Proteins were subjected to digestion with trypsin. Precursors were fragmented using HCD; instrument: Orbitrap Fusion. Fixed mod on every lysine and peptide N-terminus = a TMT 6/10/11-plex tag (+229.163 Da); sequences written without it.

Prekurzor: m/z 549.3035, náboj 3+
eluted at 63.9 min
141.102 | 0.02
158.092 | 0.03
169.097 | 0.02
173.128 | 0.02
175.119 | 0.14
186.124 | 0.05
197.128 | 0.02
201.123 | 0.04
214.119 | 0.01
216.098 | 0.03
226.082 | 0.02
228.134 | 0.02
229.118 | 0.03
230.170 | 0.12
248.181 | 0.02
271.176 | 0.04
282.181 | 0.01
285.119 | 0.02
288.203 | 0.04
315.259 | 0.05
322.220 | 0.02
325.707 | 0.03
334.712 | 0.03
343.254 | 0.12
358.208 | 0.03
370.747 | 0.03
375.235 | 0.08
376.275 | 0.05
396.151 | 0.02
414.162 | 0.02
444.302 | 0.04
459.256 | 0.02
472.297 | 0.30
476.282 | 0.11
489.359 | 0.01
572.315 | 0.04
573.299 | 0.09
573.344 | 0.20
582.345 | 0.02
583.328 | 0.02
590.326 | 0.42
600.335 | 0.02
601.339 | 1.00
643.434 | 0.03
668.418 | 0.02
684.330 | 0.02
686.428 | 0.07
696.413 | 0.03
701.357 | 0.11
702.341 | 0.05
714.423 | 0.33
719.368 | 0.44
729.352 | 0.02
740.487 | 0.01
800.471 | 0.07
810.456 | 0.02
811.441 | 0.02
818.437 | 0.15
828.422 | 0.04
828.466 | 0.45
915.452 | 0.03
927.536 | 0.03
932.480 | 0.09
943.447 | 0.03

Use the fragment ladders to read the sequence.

The precursor m/z of 549.3035 at charge 3+ translates to a neutral mass of 1644.889 Da.

y series, read from the C-terminus, starting from water plus a proton (19.018):
y1 175.119: +156.101 = R
y2 288.203: +113.084 = L/I
y3 375.235: +87.032 = S
y4 476.282: +101.047 = T
y5 590.326: +114.044 = N
y6 719.368: +129.042 = E
y7 818.437: +99.069 = V
y8 932.480: +114.043 = N
What remains between the final y ion and the whole peptide (MH+)? 713.42 = a gap that this step does not resolve

Starting from a proton (1.007), the b series reads from the N-terminus:
b1 343.254: +342.247 = L/I with the terminal +229.16
b2 472.297: +129.043 = E
b3 601.339: +129.042 = E
b4 714.423: +113.084 = L/I
b5 828.466: +114.043 = N
b6 927.536: +99.070 = V

Result: IEEINVENTSLR, 1644.889 Da (calculated). These steps cannot tell L from I.

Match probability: 99%
Fragment ions: 601.339 b3, 828.466 b5, 719.368 y6, 590.326 y5, 714.423 b4, 472.297 b2, 573.344 a3, 818.437 y7, 175.119 y1, 343.254 b1, 230.170 intact tag, 701.357 y6-H2O, 476.282 y4, 932.480 y8, 573.299 y5-NH3, 375.235 y3, 686.428 a4, 800.471 a5, 315.259 a1, 186.124 int(NV-CO), 702.341 y6-NH3, 288.203 y2, 201.123 int(SL), 572.315 y5-H2O, 271.176 y2-NH3, 444.302 a2, 158.092 y1-NH3, 216.098 int(NT), 915.452 y8-NH3, 927.536 b6, 358.208 y3-NH3, 229.118 int(VE), 696.413 b4-H2O, 811.441 b5-NH3, 583.328 b3-H2O, 228.134 int(IN), 173.128 int(SL-CO), 810.456 b5-H2O, 459.256 y4-NH3, 214.119 int(NV)